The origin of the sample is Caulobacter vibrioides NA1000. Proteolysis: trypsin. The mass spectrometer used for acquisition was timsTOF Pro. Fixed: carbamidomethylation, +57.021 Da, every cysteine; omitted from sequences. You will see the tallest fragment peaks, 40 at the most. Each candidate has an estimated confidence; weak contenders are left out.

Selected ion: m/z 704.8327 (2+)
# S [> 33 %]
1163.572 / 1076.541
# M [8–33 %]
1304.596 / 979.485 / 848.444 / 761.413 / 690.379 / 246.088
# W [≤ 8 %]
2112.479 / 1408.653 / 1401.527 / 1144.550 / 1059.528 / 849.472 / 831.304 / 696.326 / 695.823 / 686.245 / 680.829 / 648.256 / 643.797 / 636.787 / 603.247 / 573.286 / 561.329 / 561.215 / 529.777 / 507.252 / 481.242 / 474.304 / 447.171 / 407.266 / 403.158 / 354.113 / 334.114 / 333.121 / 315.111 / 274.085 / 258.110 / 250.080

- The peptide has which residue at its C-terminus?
  R = arginine.

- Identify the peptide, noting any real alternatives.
  NMSPMSAESTVVR
Estimated confidence: 99%

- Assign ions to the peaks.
  b2 246.088, b3-H2O 315.111, b3 333.121, internal MSPM 447.171, y4 474.304, y9-H2O²⁺ 481.242, b5 561.215, y5 561.329, y11-H2O²⁺ 573.286, internal PMSAES 603.247, b6 648.256, y6 690.379, prec-H2O²⁺ 695.823, prec-NH3²⁺ 696.326, y7 761.413, b8-NH3 831.304, y8 848.444, y9 979.485, y10-NH3 1059.528, y10 1076.541, y11 1163.572, prec 1408.653